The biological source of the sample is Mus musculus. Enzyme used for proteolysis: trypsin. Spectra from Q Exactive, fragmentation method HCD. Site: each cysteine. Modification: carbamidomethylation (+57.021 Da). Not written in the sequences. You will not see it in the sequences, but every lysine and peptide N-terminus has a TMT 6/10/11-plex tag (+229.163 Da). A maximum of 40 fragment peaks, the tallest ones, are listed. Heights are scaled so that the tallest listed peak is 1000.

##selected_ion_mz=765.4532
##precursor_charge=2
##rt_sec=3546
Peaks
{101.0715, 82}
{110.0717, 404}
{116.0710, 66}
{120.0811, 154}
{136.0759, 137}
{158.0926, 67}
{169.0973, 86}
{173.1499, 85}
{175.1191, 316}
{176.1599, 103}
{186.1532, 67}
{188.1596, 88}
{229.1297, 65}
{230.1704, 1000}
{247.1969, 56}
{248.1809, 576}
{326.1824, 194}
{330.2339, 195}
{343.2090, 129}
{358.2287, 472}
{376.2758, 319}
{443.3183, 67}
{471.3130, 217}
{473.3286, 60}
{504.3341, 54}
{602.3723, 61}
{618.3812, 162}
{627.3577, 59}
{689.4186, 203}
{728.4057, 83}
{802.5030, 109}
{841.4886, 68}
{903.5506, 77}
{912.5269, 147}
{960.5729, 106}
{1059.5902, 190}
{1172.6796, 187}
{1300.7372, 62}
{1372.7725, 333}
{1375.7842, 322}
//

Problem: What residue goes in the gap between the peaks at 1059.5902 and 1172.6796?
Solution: The spacing comes out at 113.0894. That corresponds to leucine or isoleucine (L/I), residue mass 113.0841.

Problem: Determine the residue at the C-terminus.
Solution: Residue: arginine (R).

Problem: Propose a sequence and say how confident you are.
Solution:
  QLFALTGVQPAR (prob. 99%)

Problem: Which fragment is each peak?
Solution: 101.0715 (immonium Q), 120.0811 (immonium F), 158.0926 (y_1-17), 169.0973 (int PA), 175.1191 (y_1), 229.1297 (y_2-17), 230.1704 (tag ion), 326.1824 (y_3-17), 330.2339 (a_1), 343.2090 (y_3), 358.2287 (b_1), 443.3183 (a_2), 471.3130 (b_2), 618.3812 (b_3), 627.3577 (y_6), 689.4186 (b_4), 728.4057 (y_7), 802.5030 (b_5), 841.4886 (y_8), 903.5506 (b_6), 912.5269 (y_9), 960.5729 (b_7), 1059.5902 (y_10), 1172.6796 (y_11)

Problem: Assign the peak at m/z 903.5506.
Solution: The peak at m/z 903.5506 is assigned to b_6, which represents the first 6 residues (QLFALT), charge 1+.

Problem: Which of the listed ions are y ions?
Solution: y1, y3, y6, y7, y8, y9, y10 and y11.

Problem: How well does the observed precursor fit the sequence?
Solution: Against the calculated m/z of 765.4537, the error is -0.7 ppm.

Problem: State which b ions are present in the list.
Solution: b1, b2, b3, b4, b5, b6 and b7.